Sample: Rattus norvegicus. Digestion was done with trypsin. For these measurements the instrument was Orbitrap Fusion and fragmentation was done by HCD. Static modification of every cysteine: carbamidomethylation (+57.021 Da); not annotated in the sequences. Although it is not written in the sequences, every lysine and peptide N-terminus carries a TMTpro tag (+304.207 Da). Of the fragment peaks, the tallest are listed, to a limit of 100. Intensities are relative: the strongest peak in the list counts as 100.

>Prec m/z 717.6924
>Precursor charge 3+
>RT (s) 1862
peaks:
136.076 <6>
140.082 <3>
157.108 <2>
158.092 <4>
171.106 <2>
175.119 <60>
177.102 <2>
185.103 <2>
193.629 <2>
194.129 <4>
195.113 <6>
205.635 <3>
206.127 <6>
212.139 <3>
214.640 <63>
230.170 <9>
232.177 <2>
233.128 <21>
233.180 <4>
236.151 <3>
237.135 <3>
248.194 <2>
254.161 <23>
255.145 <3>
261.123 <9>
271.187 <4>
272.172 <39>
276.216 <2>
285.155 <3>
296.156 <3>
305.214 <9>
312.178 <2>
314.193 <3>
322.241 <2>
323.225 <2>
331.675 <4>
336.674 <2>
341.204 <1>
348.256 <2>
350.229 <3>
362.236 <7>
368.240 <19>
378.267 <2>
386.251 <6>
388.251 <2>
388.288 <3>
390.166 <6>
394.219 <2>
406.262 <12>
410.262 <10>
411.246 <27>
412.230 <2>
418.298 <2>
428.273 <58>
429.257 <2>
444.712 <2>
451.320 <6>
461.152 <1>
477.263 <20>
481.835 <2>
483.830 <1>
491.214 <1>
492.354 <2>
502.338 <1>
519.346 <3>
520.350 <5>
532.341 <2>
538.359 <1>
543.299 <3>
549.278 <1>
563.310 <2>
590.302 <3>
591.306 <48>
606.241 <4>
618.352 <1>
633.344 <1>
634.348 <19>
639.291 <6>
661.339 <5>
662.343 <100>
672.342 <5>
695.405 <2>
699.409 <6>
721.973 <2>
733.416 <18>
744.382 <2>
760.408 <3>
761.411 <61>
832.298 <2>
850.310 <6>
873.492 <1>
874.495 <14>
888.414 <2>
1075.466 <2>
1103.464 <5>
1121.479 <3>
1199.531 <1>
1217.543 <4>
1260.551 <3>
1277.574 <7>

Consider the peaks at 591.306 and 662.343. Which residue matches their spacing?
Here the gap is 71.037, a match for alanine (A) with its residue mass of 71.037.

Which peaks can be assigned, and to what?
y1: 175.12
y3: 428.27
y3++: 214.64
y4: 543.30
y5: 672.34
y5++: 336.67
y7: 888.41
y7++: 444.71
y10: 1277.57
y10++: 639.29
b1: 362.24
b2: 477.26
b3: 591.31
b4: 662.34
b5: 761.41
b6: 874.50
y1-H2O: 157.11
y1-NH3: 158.09
y2-NH3: 314.19
y3-H2O: 410.26
y3-NH3: 411.25
y3-NH3++: 206.13
y10-NH3: 1260.55
b5-NH3: 744.38
a3: 563.31
a4: 634.35
a5: 733.42
internal-PY-CO: 233.13
internal-PR: 254.16
internal-PY: 261.12
internal-NAV: 285.16
internal-PYE: 390.17
internal-TDED: 461.15
internal-PYET: 491.21
internal-PYETD: 606.24
immonium Y: 136.08
cleaved tag: 305.21

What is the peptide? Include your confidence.
GDNAVIPYETDEDPRR
Reliability: 99%

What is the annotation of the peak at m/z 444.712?
That peak, m/z 444.712, is y7++: the last 7 residues (TDEDPRR), charge 2+.